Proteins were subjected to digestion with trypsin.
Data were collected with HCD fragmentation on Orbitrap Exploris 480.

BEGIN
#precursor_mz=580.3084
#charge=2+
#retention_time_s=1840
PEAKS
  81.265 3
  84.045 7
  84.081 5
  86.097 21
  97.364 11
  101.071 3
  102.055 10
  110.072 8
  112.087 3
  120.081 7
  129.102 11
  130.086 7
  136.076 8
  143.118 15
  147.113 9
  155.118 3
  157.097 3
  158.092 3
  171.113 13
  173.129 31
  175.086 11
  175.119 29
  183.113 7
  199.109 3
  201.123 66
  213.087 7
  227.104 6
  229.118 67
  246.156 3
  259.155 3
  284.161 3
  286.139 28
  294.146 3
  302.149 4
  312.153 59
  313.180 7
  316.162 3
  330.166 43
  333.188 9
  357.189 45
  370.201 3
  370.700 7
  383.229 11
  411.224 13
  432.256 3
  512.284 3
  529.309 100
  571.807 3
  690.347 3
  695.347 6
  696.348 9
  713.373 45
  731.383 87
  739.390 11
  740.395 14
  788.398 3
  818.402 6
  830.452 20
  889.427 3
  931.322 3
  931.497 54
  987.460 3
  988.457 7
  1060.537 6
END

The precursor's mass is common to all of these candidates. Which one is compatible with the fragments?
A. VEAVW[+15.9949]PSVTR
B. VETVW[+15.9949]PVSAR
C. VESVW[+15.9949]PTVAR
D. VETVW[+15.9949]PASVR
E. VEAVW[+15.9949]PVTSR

B

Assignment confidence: fairly high, 90%
Ions assigned: y1 +R = 175.119; y2 +A = 246.156; y3 +S = 333.188; y4 +V = 432.256; y5 +P = 529.309; y6 +W[+15.9949] = 731.383; y7 +V = 830.452; y8 +T = 931.497; y9 +E = 1060.537; b2 +VE = 229.118; b3 +T = 330.166; y1-NH3 = 158.092; y3-NH3 = 316.162; y5-NH3 = 512.284; y6-H2O = 713.373; y6-H2O²⁺ = 357.189; b3-H2O = 312.153; b4-H2O = 411.224; a2 = 201.123; int PVS = 284.161; int VW[+15.9949] = 302.149; imm. E-H2O = 84.045; imm. E = 102.055; imm. R-NH3 = 112.087